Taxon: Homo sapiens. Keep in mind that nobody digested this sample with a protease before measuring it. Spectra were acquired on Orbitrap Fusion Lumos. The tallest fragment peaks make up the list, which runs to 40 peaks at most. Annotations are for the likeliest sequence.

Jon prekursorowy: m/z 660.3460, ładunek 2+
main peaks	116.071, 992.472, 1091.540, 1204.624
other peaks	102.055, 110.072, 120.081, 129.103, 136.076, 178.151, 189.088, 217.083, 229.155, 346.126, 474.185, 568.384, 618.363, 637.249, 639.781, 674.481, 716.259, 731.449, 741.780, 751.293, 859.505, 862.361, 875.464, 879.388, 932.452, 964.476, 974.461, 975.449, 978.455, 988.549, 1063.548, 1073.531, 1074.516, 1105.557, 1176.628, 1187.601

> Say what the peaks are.
- imm(E), 102.055
- y1, 116.071
- imm(Y), 136.076
- a2, 189.088
- b2, 217.083
- y2, 229.155
- b3, 346.126
- b4, 474.185
- b5, 637.249
- b6, 751.293
- b7-NH3, 862.361
- b7, 879.388
- a8, 964.476
- b8-H2O, 974.461
- b8-NH3, 975.449
- b8, 992.472
- a9, 1063.548
- b9-H2O, 1073.531
- b9-NH3, 1074.516
- b9, 1091.540
- a10, 1176.628
- b10-NH3, 1187.601
- b10, 1204.624

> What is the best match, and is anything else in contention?
SEEQYNKIVIP (secure)

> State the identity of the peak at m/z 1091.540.
The signal at m/z 1091.540 corresponds to b9, namely the first 9 residues (SEEQYNKIV), charge 1+.

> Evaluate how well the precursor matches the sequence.
From the calculated m/z, 660.3457, an error of +0.4 ppm follows.

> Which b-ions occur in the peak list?
b2, b3, b4, b5, b6, b7, b8, b9 and b10.